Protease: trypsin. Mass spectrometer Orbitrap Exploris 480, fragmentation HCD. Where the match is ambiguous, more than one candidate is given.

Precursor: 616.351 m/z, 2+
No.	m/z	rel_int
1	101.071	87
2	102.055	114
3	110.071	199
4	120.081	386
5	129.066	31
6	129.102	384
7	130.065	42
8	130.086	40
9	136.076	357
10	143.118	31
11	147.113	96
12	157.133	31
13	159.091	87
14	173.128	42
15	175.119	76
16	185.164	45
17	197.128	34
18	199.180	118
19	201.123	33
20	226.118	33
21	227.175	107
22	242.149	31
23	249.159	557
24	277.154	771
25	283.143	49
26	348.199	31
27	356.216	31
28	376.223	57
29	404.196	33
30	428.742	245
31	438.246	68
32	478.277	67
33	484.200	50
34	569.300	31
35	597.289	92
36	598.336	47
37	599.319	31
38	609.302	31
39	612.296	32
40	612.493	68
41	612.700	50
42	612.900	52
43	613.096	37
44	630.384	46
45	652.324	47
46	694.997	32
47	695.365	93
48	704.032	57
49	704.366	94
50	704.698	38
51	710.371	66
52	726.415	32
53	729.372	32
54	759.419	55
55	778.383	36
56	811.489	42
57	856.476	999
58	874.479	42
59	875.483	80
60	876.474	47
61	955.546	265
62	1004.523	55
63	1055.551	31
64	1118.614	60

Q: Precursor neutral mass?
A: Take the m/z, subtract 1.00728, multiply what remains by 2, and you get 1230.687 Da.

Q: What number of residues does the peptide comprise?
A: 10 amino acid residues.

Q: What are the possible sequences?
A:
1) IYVPEEQLLK (confidence 99%)

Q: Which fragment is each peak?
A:
856.476  y7
277.154  b2
249.159  a2
129.102  y1-H2O
136.076  imm. Y
955.546  y8
428.742  y7++
199.180  internal LL-CO
102.055  imm. E
227.175  internal LL
147.113  y1
597.289  internal PEEQL
101.071  imm. Q
478.277  y8++
710.371  internal PEEQLL
1118.614  y9
376.223  b3
759.419  y6
484.200  internal PEEQ
630.384  y5
130.086  y1-NH3
197.128  internal VP
242.149  internal QL

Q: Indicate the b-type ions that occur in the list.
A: b2 and b3.